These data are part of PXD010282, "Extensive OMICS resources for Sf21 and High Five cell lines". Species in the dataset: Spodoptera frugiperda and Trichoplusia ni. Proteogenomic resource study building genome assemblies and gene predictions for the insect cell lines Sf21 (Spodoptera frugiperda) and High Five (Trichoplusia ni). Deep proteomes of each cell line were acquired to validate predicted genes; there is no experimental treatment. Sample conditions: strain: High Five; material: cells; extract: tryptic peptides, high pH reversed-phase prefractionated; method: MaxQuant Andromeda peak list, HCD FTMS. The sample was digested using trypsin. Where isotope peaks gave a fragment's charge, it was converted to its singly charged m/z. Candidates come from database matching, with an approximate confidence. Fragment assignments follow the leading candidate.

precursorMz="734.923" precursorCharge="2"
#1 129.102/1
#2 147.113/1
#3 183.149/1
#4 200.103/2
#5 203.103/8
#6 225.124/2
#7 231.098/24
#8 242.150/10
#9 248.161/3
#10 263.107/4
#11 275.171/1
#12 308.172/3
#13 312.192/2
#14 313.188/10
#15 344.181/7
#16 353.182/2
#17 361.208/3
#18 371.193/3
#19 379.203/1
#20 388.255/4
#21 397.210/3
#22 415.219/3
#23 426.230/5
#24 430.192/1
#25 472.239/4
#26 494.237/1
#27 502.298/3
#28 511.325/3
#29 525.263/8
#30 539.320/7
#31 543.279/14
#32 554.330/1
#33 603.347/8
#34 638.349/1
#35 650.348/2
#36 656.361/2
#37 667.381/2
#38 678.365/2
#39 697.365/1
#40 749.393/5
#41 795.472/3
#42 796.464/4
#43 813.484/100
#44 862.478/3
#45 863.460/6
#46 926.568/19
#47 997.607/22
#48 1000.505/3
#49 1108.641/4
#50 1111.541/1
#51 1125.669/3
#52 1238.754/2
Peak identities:
m/z 147.11: y1 +K
m/z 275.17: y3 +GA
m/z 388.26: y4 +I
m/z 502.30: y5 +N
m/z 603.35: y6 +T
m/z 813.48: y8 +PL
m/z 926.57: y9 +I
m/z 997.61: y10 +A
m/z 1125.67: y11 +Q
m/z 1238.75: y12 +L
m/z 231.10: b2 +TE
m/z 344.18: b3 +L
m/z 472.24: b4 +Q
m/z 543.28: b5 +A
m/z 656.36: b6 +I
m/z 129.10: y1-H2O
m/z 795.47: y8-H2O
m/z 796.46: y8-NH3
m/z 1108.64: y11-NH3
m/z 554.33: y11-H2O^2+
m/z 525.26: b5-H2O
m/z 638.35: b6-H2O
m/z 203.10: a2
m/z 200.10: int QA
m/z 242.15: int LQ
m/z 312.19: int PLT
m/z 313.19: int LQA
m/z 353.18: int ELQ-H2O
m/z 371.19: int ELQ
m/z 539.32: int PLTNI
Likeliest peptide: TELQAIPLTNIGAK
Posterior probability: 99%
PTMs: none | Monoisotopic mass: 1467.8297 Da | Intensity explained: 83% | Protein: Protein SYS1 homolog (LOC113494471, A0A7E5VK04) | Residues: 147-160 | Taxon: Trichoplusia ni | Neutral mass: 1467.831 Da